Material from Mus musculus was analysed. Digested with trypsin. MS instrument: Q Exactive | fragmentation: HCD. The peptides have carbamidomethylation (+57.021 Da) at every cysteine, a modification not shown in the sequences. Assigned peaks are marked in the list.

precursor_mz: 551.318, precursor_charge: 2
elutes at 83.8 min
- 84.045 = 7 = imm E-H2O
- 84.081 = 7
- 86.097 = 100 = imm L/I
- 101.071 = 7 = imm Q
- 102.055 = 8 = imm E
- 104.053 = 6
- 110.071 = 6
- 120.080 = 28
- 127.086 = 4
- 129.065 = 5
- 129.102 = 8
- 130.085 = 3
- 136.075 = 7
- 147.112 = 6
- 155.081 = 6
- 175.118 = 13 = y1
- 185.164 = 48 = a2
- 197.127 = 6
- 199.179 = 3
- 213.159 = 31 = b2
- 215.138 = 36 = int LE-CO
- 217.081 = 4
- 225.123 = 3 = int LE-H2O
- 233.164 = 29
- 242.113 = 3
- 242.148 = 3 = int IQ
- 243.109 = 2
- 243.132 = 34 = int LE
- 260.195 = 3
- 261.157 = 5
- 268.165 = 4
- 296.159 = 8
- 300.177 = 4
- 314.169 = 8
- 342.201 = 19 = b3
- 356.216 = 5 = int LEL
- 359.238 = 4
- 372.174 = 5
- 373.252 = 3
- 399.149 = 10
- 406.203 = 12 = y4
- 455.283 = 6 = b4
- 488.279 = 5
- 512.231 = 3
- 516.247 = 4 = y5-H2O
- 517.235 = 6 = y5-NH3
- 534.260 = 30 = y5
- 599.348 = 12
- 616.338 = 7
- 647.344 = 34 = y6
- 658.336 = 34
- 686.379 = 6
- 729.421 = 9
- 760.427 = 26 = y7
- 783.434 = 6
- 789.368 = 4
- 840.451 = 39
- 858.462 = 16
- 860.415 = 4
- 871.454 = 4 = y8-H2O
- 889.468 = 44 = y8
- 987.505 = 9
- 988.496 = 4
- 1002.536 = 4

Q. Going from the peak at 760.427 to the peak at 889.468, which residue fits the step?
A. Between the peaks lies a gap of 129.041, matching glutamate (E), for which the residue mass is 129.043.

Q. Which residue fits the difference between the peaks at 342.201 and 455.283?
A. Observed 113.082, residue mass 113.084, matched to leucine or isoleucine (L/I).

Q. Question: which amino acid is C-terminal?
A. Arginine, i.e. R.

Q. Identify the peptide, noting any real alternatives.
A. VLELIQSSGR [very high, 99%]

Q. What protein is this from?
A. UMP-CMP kinase 2, mitochondrial (Cmpk2, Q3U5Q7), residues 438 to 447.

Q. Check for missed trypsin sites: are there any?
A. Missed cleavages: none.

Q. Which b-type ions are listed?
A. b2, b3 and b4.